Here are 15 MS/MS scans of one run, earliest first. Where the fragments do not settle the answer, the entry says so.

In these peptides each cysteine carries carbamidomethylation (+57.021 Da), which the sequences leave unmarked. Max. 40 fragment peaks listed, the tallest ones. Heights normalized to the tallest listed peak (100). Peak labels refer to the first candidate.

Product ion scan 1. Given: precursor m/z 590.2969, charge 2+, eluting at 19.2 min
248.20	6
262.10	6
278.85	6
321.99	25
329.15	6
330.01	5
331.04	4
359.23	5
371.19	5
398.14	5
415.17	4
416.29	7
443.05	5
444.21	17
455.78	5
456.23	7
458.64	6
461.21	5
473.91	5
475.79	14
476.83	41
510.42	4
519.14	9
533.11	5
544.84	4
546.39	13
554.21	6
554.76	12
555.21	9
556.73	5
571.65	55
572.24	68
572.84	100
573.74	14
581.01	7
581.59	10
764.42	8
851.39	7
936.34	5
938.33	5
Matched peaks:
y9: 851.39
y11++: 519.14
y12++: 554.76
b4: 329.15
b11: 936.34
b7-H2O: 572.24
precursor-H2O++: 581.59
Candidate sequences: {"AAVSSSSSSTAPK": "secure, 99%"}

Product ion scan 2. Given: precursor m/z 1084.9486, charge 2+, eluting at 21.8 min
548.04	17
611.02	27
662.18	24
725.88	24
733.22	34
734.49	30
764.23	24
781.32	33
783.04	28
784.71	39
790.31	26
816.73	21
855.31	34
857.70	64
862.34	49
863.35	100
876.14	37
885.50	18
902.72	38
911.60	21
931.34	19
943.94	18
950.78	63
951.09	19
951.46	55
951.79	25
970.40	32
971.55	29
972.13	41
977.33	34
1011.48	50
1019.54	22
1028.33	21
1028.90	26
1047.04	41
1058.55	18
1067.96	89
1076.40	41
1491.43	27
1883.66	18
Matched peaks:
y6: 548.04
y7: 662.18
y8: 733.22
y9: 862.34
y10: 977.33
y15++: 783.04
y16++: 863.35
Candidate sequences: {"EVTDCDSQKEDEANAGGESK": "probable, 90%"}

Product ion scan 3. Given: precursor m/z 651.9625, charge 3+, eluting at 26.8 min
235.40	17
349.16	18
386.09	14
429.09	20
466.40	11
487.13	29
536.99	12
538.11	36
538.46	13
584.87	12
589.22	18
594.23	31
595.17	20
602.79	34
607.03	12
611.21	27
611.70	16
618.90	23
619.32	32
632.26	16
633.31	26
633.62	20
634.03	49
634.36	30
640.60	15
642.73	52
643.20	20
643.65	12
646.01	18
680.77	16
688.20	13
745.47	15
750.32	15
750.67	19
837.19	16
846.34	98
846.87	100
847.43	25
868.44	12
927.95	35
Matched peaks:
y4: 466.40
y5: 594.23
y7: 750.32
y12++: 688.20
y15++: 846.87
y16++: 927.95
y16+++: 619.32
b10++: 602.79
b12++: 680.77
precursor-H2O+++: 646.01
Candidate sequences: {"VYSDDERSDHGVQAGYR": "probable, 90%"}

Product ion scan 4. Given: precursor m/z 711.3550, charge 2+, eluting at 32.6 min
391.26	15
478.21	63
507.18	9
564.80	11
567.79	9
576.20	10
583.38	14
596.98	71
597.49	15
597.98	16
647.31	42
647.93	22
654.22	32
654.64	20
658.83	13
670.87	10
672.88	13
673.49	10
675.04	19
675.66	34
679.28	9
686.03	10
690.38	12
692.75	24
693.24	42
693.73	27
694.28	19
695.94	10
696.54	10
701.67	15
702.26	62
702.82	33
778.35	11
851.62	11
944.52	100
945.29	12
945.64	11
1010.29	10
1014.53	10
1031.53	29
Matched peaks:
y3: 391.26
y4: 478.21
y9: 1010.29
b9: 944.52
b10: 1031.53
y5-NH3: 576.20
y6-NH3: 690.38
b10-NH3: 1014.53
precursor-H2O++: 702.26
Candidate sequences: {"RAAISESNDSPFK": "probable, 90%"}

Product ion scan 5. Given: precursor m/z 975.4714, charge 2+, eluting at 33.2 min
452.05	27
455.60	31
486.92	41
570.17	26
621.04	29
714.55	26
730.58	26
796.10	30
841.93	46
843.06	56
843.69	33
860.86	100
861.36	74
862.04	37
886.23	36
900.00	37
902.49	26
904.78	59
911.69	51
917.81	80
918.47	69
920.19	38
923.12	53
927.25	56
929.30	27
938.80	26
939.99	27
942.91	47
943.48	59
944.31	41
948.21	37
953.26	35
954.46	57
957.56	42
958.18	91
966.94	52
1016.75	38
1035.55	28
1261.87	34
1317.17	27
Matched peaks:
y8: 861.36
y9: 918.47
y17++: 860.86
y14-H2O++: 714.55
Candidate sequences: {"MPSTSKQEAAGNDLTEAAK picked at isotope +1": "uncertain, 60%"}

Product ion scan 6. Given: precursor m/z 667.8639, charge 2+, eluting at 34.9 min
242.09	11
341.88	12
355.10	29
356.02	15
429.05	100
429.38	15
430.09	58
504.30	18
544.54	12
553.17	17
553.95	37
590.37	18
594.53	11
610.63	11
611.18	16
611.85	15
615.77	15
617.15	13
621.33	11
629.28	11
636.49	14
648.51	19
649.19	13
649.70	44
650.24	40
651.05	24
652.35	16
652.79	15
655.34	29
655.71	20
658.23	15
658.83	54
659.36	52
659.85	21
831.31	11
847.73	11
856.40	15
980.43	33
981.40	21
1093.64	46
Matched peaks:
y4: 504.30
y8: 980.43
y9: 1093.64
b2: 242.09
b3: 355.10
b7: 831.31
precursor-H2O++: 658.83
y8 isotope: 981.40
Candidate sequences: {"LKLSFQNNSQR": "probable, 90%"}

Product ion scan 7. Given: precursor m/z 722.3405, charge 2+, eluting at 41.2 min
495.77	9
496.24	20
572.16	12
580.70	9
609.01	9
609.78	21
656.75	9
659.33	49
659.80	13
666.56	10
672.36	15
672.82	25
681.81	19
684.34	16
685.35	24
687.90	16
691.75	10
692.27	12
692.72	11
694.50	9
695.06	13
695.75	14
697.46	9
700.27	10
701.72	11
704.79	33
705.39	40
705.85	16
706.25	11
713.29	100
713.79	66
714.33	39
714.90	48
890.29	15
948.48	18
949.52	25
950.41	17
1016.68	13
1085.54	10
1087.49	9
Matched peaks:
y8: 948.48
y9: 1085.54
b5: 496.24
precursor-H2O++: 713.29
Candidate sequences: {"DADGHPCFALVNK": "probable, 90%"}

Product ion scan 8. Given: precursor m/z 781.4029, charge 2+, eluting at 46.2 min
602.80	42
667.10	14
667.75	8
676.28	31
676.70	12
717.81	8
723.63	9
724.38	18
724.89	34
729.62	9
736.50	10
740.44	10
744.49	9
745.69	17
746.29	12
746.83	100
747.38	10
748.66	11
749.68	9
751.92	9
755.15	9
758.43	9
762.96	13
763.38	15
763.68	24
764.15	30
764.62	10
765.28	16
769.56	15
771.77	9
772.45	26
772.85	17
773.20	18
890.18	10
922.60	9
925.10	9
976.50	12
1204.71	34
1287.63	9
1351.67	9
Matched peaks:
y7: 748.66
y9: 976.50
y11: 1204.71
y11++: 602.80
y12: 1351.67
y12++: 676.28
y13++: 724.89
b11: 1287.63
precursor-H2O++: 772.45
Candidate sequences: {"IPFPMEVTDEKGAK": "probable, 90%"}

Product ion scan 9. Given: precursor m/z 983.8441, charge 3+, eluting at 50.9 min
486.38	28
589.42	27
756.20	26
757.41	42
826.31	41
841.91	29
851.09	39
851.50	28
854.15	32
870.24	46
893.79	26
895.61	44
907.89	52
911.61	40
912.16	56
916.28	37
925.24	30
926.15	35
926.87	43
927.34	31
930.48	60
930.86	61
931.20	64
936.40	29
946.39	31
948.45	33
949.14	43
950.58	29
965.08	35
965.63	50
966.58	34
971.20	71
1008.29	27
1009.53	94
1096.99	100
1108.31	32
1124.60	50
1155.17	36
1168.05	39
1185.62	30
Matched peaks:
y4: 486.38
y9: 1009.53
y10: 1124.60
y20++: 1096.99
y23+++: 841.91
b7: 757.41
b18++: 971.20
y25+++ or y8: 912.16
Candidate sequences: {"SEPISKDPPENVVAFSKDPPESLPIEK": "uncertain, 60%"}

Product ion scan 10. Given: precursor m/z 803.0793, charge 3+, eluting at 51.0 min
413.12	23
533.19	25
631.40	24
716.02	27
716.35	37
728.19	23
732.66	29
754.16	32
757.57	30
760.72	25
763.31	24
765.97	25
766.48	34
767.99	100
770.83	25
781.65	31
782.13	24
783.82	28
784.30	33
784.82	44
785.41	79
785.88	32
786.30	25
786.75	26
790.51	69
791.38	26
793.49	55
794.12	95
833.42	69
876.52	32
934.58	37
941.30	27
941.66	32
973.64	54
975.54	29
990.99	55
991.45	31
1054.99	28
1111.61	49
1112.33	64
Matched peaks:
y5: 533.19
y7: 763.31
y8: 876.52
y15++: 833.42
y17++: 934.58
y18++: 990.99
y19++: 1054.99
y20++: 1111.61
y21+++: 784.30
b14++: 766.48
b20+++: 716.35
y6-NH3: 631.40
b14-H2O++: 757.57
Candidate sequences: {"GKLQLSDNRDGFSLIDDTAVSR": "probable, 90%"}

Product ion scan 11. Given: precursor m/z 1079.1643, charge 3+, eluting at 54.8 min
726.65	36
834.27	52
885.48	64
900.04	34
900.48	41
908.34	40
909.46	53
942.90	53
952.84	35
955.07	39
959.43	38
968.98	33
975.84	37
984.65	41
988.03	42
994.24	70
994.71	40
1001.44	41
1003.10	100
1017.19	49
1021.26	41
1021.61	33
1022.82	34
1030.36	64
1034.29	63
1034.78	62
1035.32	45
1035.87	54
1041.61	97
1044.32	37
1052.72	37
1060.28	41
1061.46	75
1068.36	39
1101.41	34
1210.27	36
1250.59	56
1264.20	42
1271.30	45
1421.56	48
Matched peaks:
y7: 834.27
y29+++: 1030.36
b12: 1250.59
b17++: 908.34
y9 or b10: 1034.29
y20++ or b21++: 1101.41
Candidate sequences: {"FSYAARPPSGSEPSFSM[+15.9949]SEGLSLDENSLEK": "uncertain, 60%"}

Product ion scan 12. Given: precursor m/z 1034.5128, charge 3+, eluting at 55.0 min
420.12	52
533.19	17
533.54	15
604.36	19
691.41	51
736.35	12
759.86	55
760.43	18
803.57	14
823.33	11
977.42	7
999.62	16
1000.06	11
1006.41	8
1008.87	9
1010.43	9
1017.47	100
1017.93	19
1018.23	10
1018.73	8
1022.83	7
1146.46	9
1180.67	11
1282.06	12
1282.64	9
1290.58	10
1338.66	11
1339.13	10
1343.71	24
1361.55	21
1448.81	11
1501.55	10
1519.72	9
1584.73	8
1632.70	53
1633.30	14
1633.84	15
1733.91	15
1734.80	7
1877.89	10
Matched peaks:
y7: 736.35
y8: 823.33
y13: 1180.67
y17++: 759.86
y18++: 803.57
y21++: 1010.43
y26++: 1282.06
Candidate sequences: {"ELALLNSNNLREESPGPSGGGSVSPFNSSGK": "probable, 90%"}

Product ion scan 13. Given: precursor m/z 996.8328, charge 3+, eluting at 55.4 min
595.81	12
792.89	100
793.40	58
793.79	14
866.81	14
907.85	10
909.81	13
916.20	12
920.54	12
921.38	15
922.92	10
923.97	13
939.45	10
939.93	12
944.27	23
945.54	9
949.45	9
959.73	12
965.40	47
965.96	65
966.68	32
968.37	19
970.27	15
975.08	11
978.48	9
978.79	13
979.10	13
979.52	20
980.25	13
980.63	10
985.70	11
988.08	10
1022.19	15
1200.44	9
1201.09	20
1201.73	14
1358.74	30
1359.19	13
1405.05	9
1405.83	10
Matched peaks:
y6: 793.40
y7: 921.38
y10++: 595.81
y14++: 792.89
y15++: 866.81
y17++: 965.96
y18++: 1022.19
y21++: 1201.09
Candidate sequences: {"LCSDINDQLPTFPPAEPGDKEITFKR": "probable, 90%"}

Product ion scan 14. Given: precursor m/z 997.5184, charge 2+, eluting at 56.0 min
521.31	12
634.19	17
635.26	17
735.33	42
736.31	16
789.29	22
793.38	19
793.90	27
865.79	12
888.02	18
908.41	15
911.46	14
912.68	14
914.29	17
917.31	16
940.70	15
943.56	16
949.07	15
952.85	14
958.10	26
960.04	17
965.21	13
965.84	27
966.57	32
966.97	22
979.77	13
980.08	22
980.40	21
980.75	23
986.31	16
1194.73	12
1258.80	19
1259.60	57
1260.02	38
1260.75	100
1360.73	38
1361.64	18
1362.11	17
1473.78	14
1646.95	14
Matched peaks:
y11: 1259.60
y12: 1360.73
b7: 735.33
b15++: 793.90
y4 or b5: 521.31
y5 or b6: 634.19
y13 or b14: 1473.78
b7 isotope: 736.31
y12 isotope: 1361.64
Candidate sequences: {"GYKGDLTPAQTLDLLCTK": "probable, 90%"}

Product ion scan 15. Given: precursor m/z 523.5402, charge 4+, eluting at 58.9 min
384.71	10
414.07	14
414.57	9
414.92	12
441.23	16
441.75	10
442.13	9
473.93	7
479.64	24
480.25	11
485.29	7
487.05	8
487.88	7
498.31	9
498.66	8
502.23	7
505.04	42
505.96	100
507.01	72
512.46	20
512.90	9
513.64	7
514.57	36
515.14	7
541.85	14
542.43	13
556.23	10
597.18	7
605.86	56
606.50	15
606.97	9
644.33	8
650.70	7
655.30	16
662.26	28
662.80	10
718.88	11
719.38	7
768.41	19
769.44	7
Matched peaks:
y8++: 498.31
y9++: 541.85
y10++: 605.86
y11++: 662.26
y12++: 718.88
b6: 556.23
b7: 655.30
b9++: 441.23
b10++: 505.04
b8 or y13++: 768.41
Candidate sequences: {"AADQGLVILQSPTVGYFRR": "probable, 90%"}

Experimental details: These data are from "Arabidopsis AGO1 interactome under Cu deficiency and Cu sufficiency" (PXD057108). The analysed material came from Arabidopsis thaliana. Digestion was done with trypsin. Spectra were acquired by CID fragmentation; the instrument was Orbitrap Fusion. MS2 resolution: low (0.5 m/z tolerance).